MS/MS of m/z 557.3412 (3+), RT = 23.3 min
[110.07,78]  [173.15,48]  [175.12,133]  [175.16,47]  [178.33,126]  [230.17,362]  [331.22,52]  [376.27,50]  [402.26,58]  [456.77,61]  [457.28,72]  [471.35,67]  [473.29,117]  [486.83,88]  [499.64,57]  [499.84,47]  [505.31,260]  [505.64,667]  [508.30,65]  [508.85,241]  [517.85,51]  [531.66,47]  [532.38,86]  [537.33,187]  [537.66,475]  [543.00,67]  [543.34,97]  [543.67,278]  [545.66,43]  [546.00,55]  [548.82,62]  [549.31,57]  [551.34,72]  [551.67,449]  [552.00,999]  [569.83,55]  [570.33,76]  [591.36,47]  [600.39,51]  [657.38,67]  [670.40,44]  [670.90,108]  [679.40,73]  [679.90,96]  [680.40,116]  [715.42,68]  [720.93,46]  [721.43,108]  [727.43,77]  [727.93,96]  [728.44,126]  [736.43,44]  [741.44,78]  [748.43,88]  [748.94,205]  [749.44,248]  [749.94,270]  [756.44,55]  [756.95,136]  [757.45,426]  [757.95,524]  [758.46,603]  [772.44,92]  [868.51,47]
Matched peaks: 175.12 -> y1 | 532.38 -> y2 | 670.40 -> y10^2+ | 331.22 -> b1 | 402.26 -> b2 | 473.29 -> b3 | 657.38 -> b5 | 756.44 -> b6 | 456.77 -> b7^2+ | 505.31 -> b8^2+ | 569.83 -> b9^2+ | 741.44 -> y4-NH3 | 551.34 -> p-H2O^3+ | 551.67 -> p-NH3^3+ | 230.17 -> whole tag | 570.33 -> b9^2+ isotope
Plausible peptides: {"[TMT6plex]-TAAPSVRPEK[TMT6plex]R": "very high"}
Modified residues: a TMT 6/10/11-plex tag on the N-terminus and a TMT 6/10/11-plex tag on K10
Formula: C67[13C]8H130N20[15N]2O20
Precursor mass error: -1.4 ppm
Explained intensity: 21%
Bonds covered: 9 of 10
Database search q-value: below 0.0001
Protein's organism: Homo sapiens
Neutral mass: 1669.002 Da
Residues the ladder does not order: P4-S5

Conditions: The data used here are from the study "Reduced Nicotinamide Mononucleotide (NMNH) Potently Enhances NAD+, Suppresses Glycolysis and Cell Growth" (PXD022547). Sample origin: Homo sapiens. Sample details: material: cultured cells. Protease for the digest: trypsin. Instrument: Orbitrap Fusion Lumos, HCD.